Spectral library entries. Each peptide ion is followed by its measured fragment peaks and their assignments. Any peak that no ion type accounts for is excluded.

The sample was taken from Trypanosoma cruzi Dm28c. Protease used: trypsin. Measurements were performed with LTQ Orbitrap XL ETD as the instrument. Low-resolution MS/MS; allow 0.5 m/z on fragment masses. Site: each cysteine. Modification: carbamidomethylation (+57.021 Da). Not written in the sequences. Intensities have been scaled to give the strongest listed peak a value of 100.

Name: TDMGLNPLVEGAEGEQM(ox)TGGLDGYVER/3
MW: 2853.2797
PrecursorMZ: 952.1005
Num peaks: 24
615.34 22 b6-NH3
623.50 36 y5
632.39 25 b6
738.41 50 y6
739.45 23 y6 isotope
842.53 19 b8
884.13 25 y17-H2O^2
893.08 71 y17^2
908.59 59 y8
923.60 30 b9-H2O
924.55 46 b9-NH3
925.53 22 b9-NH3 isotope
965.55 30 y9
966.53 20 y9 isotope
1006.90 22 y19^2
1066.60 36 y10
1112.31 100 y21^2
1160.07 19 y22-H2O^2
1169.18 27 y22^2
1198.63 26 b12
1213.64 22 y11
1226.81 20 b24^2
1327.75 19 b13
1341.61 20 y12
Conf.: 99%

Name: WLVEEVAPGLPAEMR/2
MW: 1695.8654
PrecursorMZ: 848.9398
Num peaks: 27
510.33 2 b4-H2O
528.32 3 b4
603.33 21 y5
604.35 5 y5 isotope
639.33 3 b5-H2O
657.36 4 b5
728.42 11 a6
756.45 8 b6
757.41 4 b6 isotope
773.47 4 y7
774.58 2 y7 isotope
799.48 8 a7
809.44 5 b7-H2O
810.57 2 b7-H2O isotope
870.49 100 y8
871.50 29 y8 isotope
941.52 36 y9
942.50 11 y9 isotope
1040.56 10 y10
1041.59 4 y10 isotope
1094.58 11 b10
1095.65 5 b10 isotope
1169.61 4 y11
1170.61 2 y11 isotope
1298.67 4 y12
1299.65 2 y12 isotope
1397.80 3 y13
Conf.: 99%

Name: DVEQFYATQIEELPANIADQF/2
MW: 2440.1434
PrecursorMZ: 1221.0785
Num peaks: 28
853.38 8 b7
875.40 100 y8
876.50 42 y8 isotope
936.57 7 b8-H2O
954.53 8 b8
988.51 19 y9
989.62 12 y9 isotope
1082.51 6 b9
1117.63 7 y10
1178.62 5 b10-NH3
1246.71 13 y11
1247.72 12 y11 isotope
1359.77 18 y12
1453.71 34 b12
1454.67 17 b12 isotope
1487.75 8 y13
1488.74 5 y13 isotope
1548.75 6 b13-H2O
1549.72 25 b13-NH3
1566.70 84 b13
1567.72 66 b13 isotope
1588.78 10 y14
1589.78 6 y14 isotope
1659.85 6 y15
1734.84 11 b15
1848.81 6 b16
1849.88 7 b16 isotope
1969.95 7 y17
Conf.: 99%

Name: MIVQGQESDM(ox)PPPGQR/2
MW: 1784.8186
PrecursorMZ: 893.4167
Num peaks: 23
472.34 3 b4
554.32 18 y5
555.33 3 y5 isotope
651.38 100 y6
652.32 33 y6 isotope
657.43 3 b6
721.97 11 y13^2
771.59 24 y14^2
786.40 7 b7
787.38 3 b7 isotope
798.43 9 y7
799.41 5 y7 isotope
913.42 6 y8
988.37 7 b9
1000.46 17 y9
1001.46 10 y9 isotope
1117.55 8 b10-H2O
1129.46 12 y10
1130.51 8 y10 isotope
1135.39 33 b10
1136.42 14 b10 isotope
1314.53 15 y12
1315.50 10 y12 isotope
Conf.: 99%

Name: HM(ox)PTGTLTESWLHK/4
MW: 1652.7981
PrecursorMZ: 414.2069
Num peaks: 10
242.19 35 b4^2
284.04 21 y2
285.05 34 b2
382.11 19 b3
450.90 69 y7^2
483.38 20 b4
507.47 48 y8^2
583.32 22 y4
586.48 100 y10^2
670.39 23 y5
Conf.: 99%